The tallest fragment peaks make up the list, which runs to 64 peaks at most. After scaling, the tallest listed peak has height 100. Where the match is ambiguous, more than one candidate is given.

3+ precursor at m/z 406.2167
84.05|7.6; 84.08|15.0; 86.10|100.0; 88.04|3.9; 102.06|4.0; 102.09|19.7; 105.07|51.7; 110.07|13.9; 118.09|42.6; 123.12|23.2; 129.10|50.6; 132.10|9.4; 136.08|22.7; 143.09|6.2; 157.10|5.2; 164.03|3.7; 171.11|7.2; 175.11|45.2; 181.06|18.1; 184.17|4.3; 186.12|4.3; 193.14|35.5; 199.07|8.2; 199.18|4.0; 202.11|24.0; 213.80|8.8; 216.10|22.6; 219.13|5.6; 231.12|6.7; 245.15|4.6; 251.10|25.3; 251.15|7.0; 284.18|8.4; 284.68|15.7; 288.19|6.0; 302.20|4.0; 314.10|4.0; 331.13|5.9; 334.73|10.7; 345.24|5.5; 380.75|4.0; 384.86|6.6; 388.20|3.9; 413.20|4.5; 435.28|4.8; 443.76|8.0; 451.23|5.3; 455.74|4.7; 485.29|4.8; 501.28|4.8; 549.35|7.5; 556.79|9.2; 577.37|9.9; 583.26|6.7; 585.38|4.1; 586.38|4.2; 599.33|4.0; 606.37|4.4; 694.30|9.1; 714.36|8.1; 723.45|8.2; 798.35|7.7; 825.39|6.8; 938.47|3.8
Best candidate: SQDYGKHLLGV
Match confidence: confident
Elemental formula: C54H85N15O17 | Calculated monoisotopic mass: 1215.6248 Da | Explained intensity: 42% | Bonds covered: 6 of 10 | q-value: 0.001 | Protein's organism: Homo sapiens | Measured neutral mass: 1215.628 Da | Stretches of unproven order: S1-Q2, G5-L8
Peak annotations: 86.10: L/I immonium, 175.11: y2, 118.09: y1, 136.08: Y immonium, 216.10: b2, 84.08: K-NH3 immonium, 110.07: H immonium, 556.79: y10-NH3 2+, 199.07: b2-NH3, 723.45: y7, 443.76: y8 2+, 798.35: b7-H2O, 84.05: Q-NH3 immonium, 288.19: y3, 331.13: b3, 157.10: y2-H2O, 501.28: y9 2+, 314.10: b3-NH3, 88.04: D immonium

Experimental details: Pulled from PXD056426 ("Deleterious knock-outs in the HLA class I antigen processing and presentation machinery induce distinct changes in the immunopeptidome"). The material is from Homo sapiens. Recorded for this sample: strain: HAP1; material: cultured cells; extract: HLA class I immunopeptides (W6/32 immunoprecipitation). Protease digestion: not performed. Fragmentation: HCD; instrument: Q Exactive HF.